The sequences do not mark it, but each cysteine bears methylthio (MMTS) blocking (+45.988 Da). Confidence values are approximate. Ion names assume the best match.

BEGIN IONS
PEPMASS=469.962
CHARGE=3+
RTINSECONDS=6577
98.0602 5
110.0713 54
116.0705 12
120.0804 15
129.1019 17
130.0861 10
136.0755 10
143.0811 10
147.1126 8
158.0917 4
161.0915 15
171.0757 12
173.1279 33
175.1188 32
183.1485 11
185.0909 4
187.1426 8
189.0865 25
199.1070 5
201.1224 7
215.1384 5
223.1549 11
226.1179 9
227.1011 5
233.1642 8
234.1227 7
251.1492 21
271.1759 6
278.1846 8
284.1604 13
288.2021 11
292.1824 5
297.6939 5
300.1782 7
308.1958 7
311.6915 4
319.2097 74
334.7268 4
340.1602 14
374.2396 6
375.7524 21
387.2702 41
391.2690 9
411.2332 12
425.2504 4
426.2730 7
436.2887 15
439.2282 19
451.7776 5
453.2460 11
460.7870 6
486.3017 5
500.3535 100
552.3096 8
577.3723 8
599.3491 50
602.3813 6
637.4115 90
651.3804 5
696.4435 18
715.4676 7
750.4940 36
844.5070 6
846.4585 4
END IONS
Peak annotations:
mz,ion
147.1126,y1 +K
374.2396,y3 +NI
599.3491,y5 +PQ
300.1782,y5^2
486.3017,b4
292.1824,b5^2 +P
696.4435,b6 +L
129.1019,y1-H2O
130.0861,y1-NH3
233.1642,a2
120.0804,F immonium
Candidate: FIKPPLIPQNIK - 0.90
PTMs: none
Calculated mass: 1406.8650 Da
Backbone bonds with an ion: 6 of 11
Source protein: Dolichyl pyrophosphate Glc1Man9GlcNAc2 alpha-1,3-glucosyltransferase (ALG8, P40351)
Observed mass: 1406.864 Da
Stretches of unproven order: F1-P4, P8-Q9, N10-I11

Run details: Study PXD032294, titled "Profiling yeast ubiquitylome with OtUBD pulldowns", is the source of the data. Organism(s): Saccharomyces cerevisiae. Protein digestion was performed with trypsin. The peptides were measured on Q Exactive.